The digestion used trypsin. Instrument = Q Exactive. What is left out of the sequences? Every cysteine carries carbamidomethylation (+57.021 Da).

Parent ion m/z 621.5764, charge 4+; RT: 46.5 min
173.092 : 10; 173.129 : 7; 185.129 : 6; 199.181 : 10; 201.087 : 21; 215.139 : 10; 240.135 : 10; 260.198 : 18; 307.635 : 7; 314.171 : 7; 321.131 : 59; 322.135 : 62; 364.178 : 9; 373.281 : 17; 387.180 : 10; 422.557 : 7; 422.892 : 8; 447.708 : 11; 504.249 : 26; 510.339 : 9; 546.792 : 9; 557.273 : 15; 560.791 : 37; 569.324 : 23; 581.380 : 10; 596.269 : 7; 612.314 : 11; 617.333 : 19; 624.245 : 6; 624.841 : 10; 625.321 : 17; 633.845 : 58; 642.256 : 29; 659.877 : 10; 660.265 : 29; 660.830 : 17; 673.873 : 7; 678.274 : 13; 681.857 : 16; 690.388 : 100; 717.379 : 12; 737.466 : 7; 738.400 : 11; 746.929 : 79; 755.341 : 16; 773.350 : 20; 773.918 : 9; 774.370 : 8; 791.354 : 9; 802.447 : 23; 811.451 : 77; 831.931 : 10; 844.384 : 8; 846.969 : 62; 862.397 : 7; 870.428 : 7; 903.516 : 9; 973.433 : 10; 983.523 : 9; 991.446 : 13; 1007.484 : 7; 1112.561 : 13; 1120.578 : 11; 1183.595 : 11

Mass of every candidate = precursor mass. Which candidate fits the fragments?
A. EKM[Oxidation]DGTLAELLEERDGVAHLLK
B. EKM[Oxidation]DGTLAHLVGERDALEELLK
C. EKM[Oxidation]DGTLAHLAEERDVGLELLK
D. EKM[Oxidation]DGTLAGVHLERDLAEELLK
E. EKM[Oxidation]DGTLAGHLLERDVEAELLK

A, peptide EKM[Oxidation]DGTLAELLEERDGVAHLLK. Looking at matched b and y ions, we get 18 for A, 10 for B, 10 for C, 9 for D and 9 for E.

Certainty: secure, 99%
Ion assignments: 260.198 y2; 373.281 y3; 510.339 y4; 581.380 y5; 737.466 y7; 569.324 y10(2+); 633.845 y11(2+); 422.892 y11(3+); 690.388 y12(2+); 746.929 y13(2+); 811.451 y14(2+); 846.969 y15(2+); 903.516 y16(2+); 678.274 b6; 791.354 b7; 862.397 b8; 991.446 b9; 1112.561 b20(2+); 624.841 y11-H2O(2+); 625.321 y11-NH3(2+); 802.447 y14-H2O(2+); 240.135 b2-H2O; 660.265 b6-H2O; 773.350 b7-H2O; 387.180 b7-H2O(2+); 844.384 b8-H2O; 973.433 b9-H2O; 173.092 int AE-CO; 185.129 int LA; 201.087 int AE; 215.139 int TL; 314.171 int LAE